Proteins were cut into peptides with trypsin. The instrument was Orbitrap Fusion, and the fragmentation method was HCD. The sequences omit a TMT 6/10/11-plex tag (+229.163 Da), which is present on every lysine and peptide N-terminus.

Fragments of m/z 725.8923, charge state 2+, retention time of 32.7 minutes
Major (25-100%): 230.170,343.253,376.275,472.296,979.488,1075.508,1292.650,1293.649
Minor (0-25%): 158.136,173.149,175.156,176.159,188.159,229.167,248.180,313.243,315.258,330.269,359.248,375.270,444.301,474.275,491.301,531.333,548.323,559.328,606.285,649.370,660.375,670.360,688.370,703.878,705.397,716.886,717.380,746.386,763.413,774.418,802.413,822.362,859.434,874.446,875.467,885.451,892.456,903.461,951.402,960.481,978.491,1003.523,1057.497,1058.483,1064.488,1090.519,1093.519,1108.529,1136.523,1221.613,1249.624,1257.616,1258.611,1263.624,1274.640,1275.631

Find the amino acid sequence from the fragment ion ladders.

The uncharged mass of the precursor at m/z 725.8923 (2+) is 1449.770 Da.

y series (read from the C-terminus; start 19.018, water plus a proton):
y1 376.275: +357.257 = K(+229.16)
y2 491.301: +115.026 = D
y3 548.323: +57.022 = G
y4 649.370: +101.047 = T
y5 763.413: +114.043 = N
y6 892.456: +129.043 = E
y7 979.488: +87.032 = S
y8 1108.529: +129.041 = E
Mass difference, last y ion to MH+: 342.25 = L/I with the terminal +229.16

The b-ion series, read from the N-terminus, with a start of 1.007 (one proton):
b1 343.253: +342.246 = L/I with the terminal +229.16
b2 472.296: +129.043 = E
b3 559.328: +87.032 = S
b4 688.370: +129.042 = E
b5 802.413: +114.043 = N
b6 903.461: +101.048 = T
b7 960.481: +57.020 = G
b8 1075.508: +115.027 = D
Subtracting water and the last b ion from MH+: 357.26 = K(+229.16)

For the matched peptide, LESENTGDK, the calculated mass is 1449.772 Da. The masses do not tell L from I, so that choice is not read from the ladders.

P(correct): 0.99
Peaks accounted for:
376.275 → y1
491.301 → y2
548.323 → y3
649.370 → y4
763.413 → y5
892.456 → y6
979.488 → y7
1108.529 → y8
343.253 → b1
472.296 → b2
559.328 → b3
688.370 → b4
802.413 → b5
903.461 → b6
960.481 → b7
1075.508 → b8
359.248 → y1-NH3
474.275 → y2-NH3
746.386 → y5-NH3
874.446 → y6-H2O
1090.519 → y8-H2O
670.360 → b4-H2O
885.451 → b6-H2O
1057.497 → b8-H2O
1058.483 → b8-NH3
315.258 → a1
444.301 → a2
531.333 → a3
660.375 → a4
774.418 → a5
875.467 → a6
716.886 → precursor-H2O++
717.380 → precursor-NH3++
230.170 → intact tag